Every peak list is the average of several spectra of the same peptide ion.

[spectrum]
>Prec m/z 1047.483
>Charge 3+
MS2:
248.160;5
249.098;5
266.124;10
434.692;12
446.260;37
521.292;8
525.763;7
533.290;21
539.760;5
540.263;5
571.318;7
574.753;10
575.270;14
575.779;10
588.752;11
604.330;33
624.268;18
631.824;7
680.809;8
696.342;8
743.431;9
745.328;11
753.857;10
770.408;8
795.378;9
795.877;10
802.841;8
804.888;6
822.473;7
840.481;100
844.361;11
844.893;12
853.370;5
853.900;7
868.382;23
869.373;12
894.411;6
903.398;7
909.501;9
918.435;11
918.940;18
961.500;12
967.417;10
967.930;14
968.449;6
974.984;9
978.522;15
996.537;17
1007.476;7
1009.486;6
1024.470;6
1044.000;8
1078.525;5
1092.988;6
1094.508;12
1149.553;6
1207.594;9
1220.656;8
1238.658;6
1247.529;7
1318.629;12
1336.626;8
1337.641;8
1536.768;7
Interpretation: HQVRT[+79.9663]PS[+79.9663]PLALEDTVELSS[+79.9663]PPLSPTTK
Estimated confidence: 98%
Mods: phosphorylation on T5, phosphorylation on S7 and phosphorylation on S19
Formula: C127H213N34O52P3
Bond coverage: 17 of 26
Species: Mus musculus
Residues whose order the peaks leave open: H1-Q2, V3-R4, T5-L9, P21-L22, P24-T25, T26-K27
Matched peaks: 248.16 (y2); 446.26 (y4); 533.29 (y5); 743.43 (y7); 840.48 (y8); 1007.48 (y9); 1094.51 (y10); 1207.59 (y11); 1336.63 (y12); 1536.77 (y14); 266.12 (b2); 521.29 (b4); 588.75 (b9^2); 1247.53 (b10); 624.27 (b10^2); 680.81 (b11^2); 745.33 (b12^2); 802.84 (b13^2); 853.37 (b14^2); 967.42 (b16^2); 822.47 (y8-18); 909.50 (y9-98); 996.54 (y10-98); 1238.66 (y12-98); 1318.63 (y12-18); 249.10 (b2-17); 604.33 (b5-98); 868.38 (b7-98); 434.69 (b7-98^2); 1078.53 (b9-98); 539.76 (b9-98^2); 1149.55 (b10-98); 631.82 (b11-98^2); 696.34 (b12-98^2); 753.86 (b13-98^2); 844.36 (b14-18^2); 918.44 (b16-98^2); 974.98 (b17-98^2); 540.26 (b9-98^2 iso1); 869.37 (b7-98 iso1); 918.94 (b16-98^2 iso1); 967.93 (b16^2 iso1); 1337.64 (y12 iso1)

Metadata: The origin of the sample is Mus musculus. The data were collected using HCD fragmentation.